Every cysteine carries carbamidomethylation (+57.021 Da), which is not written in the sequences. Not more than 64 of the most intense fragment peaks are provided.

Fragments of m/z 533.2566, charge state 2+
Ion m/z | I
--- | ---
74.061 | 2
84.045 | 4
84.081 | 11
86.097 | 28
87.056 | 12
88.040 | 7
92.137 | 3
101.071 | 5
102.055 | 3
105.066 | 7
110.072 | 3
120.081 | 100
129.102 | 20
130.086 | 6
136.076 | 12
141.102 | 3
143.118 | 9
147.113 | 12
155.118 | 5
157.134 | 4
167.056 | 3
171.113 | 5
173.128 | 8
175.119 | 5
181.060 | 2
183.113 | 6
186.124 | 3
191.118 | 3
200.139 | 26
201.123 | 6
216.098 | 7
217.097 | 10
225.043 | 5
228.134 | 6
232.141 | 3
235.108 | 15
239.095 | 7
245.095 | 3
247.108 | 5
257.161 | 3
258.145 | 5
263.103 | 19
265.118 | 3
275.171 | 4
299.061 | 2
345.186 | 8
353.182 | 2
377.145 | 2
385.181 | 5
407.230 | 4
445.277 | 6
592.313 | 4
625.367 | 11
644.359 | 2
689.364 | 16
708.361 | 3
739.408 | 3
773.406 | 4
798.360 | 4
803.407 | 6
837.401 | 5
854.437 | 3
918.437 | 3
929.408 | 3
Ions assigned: 147.113: y1 +K, 275.171: y2 +Q, 445.277: y4 +GL, 592.313: y5 +M[Oxidation], 689.364: y6 +P, 345.186: y6^2+, 803.407: y7 +N, 918.437: y8 +D, 263.103: b2 +FD, 377.145: b3 +N, 129.102: y1-H2O, 130.086: y1-NH3, 257.161: y2-H2O, 258.145: y2-NH3, 625.367: y6-CH4SO, 739.408: y7-CH4SO, 854.437: y8-CH4SO, 245.095: b2-H2O, 235.108: a2, 143.118: int GL-CO, 171.113: int GL, 84.045: immonium Q-NH3, 84.081: immonium K-NH3, 86.097: immonium L/I, 87.056: immonium N, 88.040: immonium D, 101.071: immonium Q, 120.081: immonium F
Candidates, best first: {"FDNPM[Oxidation]GLQK": "very strong, 99%"}
Elemental formula: C46H72N12O15S; Error: +2.4 ppm; Bond coverage: 7 of 8; Protein match: Flagellar hook protein FlgE (SAMN05660923_01616, A0A1H2YG92); Protein positions: 379-387; Neutral mass: 1064.499 Da

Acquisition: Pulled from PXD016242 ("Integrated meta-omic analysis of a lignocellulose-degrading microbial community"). Experimental condition: organism: SEM1b microbial consortium (Ruminiclostridium thermocellum, Coprothermobacter proteolyticus, Methanothermobacter thermautotrophicus and others); material: cells from culture; medium: spruce cellulose medium; time: 38 h. Enzyme used for proteolysis: trypsin. Instrument: Q Exactive (fragmentation by HCD).